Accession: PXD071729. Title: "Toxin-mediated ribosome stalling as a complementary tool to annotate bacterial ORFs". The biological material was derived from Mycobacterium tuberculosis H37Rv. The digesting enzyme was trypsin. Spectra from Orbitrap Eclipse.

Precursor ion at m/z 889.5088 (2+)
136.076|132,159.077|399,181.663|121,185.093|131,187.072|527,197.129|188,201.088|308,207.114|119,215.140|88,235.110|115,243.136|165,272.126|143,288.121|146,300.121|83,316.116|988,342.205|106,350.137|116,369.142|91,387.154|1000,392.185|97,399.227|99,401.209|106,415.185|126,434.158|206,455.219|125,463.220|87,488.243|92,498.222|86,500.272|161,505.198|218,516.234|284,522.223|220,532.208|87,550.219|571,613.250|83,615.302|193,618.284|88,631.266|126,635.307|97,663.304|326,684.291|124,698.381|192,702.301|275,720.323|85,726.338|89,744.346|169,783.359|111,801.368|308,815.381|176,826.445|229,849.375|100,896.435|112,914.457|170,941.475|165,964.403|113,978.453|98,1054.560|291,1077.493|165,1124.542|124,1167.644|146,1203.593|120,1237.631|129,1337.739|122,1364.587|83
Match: LEVVGLILDGAPISPER
Confidence in the match: 0.90
Precursor error: +2.5 ppm
Share of listed intensity explained: 14%
Source protein: Conserved protein (Rv1194c, O05296)
Residues: 171-187
Precursor neutral mass: 1777.003 Da
Matched peaks: 1054.560 (y10); 826.445 (y8); 698.381 (y6); 941.475 (y9); 243.136 (b2); 1167.644 (y11); 1337.739 (y13); 401.209 (y3); 342.205 (b3); 488.243 (y4); 215.140 (a2)